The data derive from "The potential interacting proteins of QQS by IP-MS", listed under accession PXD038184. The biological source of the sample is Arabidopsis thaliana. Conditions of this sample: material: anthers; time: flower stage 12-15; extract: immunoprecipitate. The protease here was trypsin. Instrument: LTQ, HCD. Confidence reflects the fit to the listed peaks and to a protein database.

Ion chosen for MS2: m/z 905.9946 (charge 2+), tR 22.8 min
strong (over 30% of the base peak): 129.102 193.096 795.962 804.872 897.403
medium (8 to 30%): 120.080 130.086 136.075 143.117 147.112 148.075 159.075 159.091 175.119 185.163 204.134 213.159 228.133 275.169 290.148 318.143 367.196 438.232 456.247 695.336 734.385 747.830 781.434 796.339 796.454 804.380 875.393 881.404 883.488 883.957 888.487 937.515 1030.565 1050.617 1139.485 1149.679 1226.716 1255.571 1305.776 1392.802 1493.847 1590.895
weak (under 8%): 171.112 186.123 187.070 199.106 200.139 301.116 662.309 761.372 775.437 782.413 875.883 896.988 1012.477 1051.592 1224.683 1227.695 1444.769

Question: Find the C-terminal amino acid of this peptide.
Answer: Lysine, written K.

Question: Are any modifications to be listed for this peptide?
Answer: Yes. The peptide carries the following: carbamidomethylation on the N-terminus.

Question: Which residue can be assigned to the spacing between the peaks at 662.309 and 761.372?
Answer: Peak-to-peak difference 99.063; matches valine (V), residue mass 99.068.

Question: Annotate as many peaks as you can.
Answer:
m/z 147.112: y1 +K
m/z 204.134: y2 +G
m/z 367.196: y3 +Y
m/z 781.434: y7
m/z 937.515: y8 +R
m/z 1050.617: y9 +L
m/z 1149.679: y10 +V
m/z 1305.776: y12 +GV
m/z 1392.802: y13 +S
m/z 1493.847: y14 +T
m/z 1590.895: y15 +P
m/z 795.962: y15++
m/z 318.143: b2 +(+57.02)-YP
m/z 662.309: b6
m/z 761.372: b7 +V
m/z 1030.565: b9 +LR
m/z 1444.769: b13
m/z 129.102: y1-H2O
m/z 130.086: y1-NH3
m/z 186.123: y2-H2O
m/z 193.096: a1
m/z 290.148: a2
m/z 896.988: precursor-H2O++
m/z 171.112: PT-CO internal
m/z 185.163: VL-CO internal
m/z 199.106: PT internal
m/z 213.159: VL internal
m/z 120.080: imm. F
m/z 136.075: imm. Y

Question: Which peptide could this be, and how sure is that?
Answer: {"(+57.02)-YPTSGVVLRPGFIYGK": "very likely"}

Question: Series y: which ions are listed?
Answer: y1, y2, y3, y7, y8, y9, y10, y12, y13, y14 and y15.

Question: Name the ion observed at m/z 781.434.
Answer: It is y7 at m/z 781.434: the last 7 residues (PGFIYGK), charge 1+.

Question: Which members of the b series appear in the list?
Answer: b2, b6, b7, b9 and b13.

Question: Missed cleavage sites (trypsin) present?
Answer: Missed cleavages: none.